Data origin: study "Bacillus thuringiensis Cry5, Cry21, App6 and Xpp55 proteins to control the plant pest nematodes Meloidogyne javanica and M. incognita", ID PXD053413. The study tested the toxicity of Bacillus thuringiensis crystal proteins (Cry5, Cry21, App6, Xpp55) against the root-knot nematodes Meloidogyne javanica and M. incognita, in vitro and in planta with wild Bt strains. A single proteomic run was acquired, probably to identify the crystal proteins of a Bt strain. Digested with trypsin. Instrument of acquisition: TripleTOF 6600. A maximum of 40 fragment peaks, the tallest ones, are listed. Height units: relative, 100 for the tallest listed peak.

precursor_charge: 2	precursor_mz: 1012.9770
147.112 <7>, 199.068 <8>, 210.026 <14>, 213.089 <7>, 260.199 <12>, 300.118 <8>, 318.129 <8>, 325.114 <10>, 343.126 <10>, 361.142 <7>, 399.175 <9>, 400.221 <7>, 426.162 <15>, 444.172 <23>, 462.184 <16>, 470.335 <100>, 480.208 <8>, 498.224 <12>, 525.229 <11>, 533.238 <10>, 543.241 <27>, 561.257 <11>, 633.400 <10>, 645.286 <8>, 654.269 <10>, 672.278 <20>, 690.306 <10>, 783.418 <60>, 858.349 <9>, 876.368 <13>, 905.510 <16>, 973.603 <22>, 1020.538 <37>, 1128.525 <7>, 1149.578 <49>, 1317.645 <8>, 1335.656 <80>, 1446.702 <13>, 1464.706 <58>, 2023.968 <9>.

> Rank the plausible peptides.
GSSETVEWEDGNTYPLLK, confident

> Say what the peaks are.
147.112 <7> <y1>, 199.068 <8> <?>, 210.026 <14> <?>, 213.089 <7> <?>, 260.199 <12> <y2>, 300.118 <8> <SET-H2O internal>, 318.129 <8> <SET internal>, 325.114 <10> <?>, 343.126 <10> <b4-H2O>, 361.142 <7> <b4>, 399.175 <9> <?>, 400.221 <7> <?>, 426.162 <15> <?>, 444.172 <23> <b5-H2O>, 462.184 <16> <b5>, 470.335 <100> <y4>, 480.208 <8> <?>, 498.224 <12> <?>, 525.229 <11> <?>, 533.238 <10> <?>, 543.241 <27> <b6-H2O>, 561.257 <11> <b6>, 633.400 <10> <y5>, 645.286 <8> <?>, 654.269 <10> <?>, 672.278 <20> <b7-H2O>, 690.306 <10> <b7>, 783.418 <60> <?>, 858.349 <9> <b8-H2O>, 876.368 <13> <b8>, 905.510 <16> <y8>, 973.603 <22> <?>, 1020.538 <37> <y9>, 1128.525 <7> <?>, 1149.578 <49> <y10>, 1317.645 <8> <y11-H2O>, 1335.656 <80> <y11>, 1446.702 <13> <y12-H2O>, 1464.706 <58> <y12>, 2023.968 <9> <?>.

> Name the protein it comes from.
Large ribosomal subunit protein bL31B (rpmE2, A0A1C4GK43), residues 30 to 47.

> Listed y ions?
y1, y2, y4, y5, y8, y9, y10, y11 and y12.